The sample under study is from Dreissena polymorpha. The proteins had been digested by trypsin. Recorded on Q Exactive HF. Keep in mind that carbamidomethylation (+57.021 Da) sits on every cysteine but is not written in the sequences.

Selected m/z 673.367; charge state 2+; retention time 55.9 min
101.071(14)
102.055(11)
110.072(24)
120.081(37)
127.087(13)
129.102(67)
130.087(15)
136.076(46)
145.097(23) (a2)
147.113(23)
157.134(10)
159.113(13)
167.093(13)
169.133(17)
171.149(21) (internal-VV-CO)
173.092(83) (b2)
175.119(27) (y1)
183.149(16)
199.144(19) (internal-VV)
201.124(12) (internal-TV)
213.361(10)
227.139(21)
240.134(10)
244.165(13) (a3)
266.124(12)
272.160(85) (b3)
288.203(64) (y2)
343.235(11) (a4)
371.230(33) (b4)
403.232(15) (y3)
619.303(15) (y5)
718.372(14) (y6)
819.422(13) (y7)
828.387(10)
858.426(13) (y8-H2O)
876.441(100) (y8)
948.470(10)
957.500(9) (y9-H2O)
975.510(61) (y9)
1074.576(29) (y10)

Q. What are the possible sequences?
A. TAVVVGTVTDDLR (prob. 99%)

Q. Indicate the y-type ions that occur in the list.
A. y1, y2, y3, y5, y6, y7, y8, y9 and y10.

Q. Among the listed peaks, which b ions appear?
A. b2, b3 and b4.

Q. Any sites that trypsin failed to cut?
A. Zero missed sites.